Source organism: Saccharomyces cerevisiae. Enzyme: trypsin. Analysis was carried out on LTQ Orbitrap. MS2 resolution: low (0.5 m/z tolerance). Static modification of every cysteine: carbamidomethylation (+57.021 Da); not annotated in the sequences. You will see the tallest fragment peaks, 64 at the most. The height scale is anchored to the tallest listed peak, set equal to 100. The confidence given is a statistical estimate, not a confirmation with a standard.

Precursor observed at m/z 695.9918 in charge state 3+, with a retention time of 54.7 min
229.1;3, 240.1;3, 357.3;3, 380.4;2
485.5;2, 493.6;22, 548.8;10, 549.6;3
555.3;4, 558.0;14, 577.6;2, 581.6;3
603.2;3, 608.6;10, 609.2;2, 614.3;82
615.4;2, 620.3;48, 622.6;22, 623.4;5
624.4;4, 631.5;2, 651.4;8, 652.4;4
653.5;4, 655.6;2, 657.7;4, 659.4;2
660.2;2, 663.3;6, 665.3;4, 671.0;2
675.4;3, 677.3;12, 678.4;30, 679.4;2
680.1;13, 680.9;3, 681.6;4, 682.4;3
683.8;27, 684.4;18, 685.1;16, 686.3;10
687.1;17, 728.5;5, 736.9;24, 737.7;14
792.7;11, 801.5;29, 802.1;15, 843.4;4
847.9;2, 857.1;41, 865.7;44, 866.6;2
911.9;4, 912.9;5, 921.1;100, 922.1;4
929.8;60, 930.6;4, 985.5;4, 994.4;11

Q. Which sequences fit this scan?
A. VEQQENDEEPEKDDIIR
Confidence: firm, 99%

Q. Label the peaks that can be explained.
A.
614.3 → b5
929.8 → y15++
620.3 → y15+++
865.7 → y14++
801.5 → y13++
736.9 → y12++
493.6 → y8++
622.6 → y10++
558.0 → y9++
680.1 → y11++
994.4 → y16++
548.8 → y9-H2O++
985.5 → y8
229.1 → b2
357.3 → b3
631.5 → y5
615.4 → b5 isotope

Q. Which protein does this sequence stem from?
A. Silent chromatin protein ESC1 (ESC1, Q03661), residues 459 to 475.

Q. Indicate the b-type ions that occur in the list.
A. b2, b3 and b5.

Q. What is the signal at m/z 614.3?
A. The m/z 614.3 peak is b5, meaning the first 5 residues (VEQQE), charge 1+.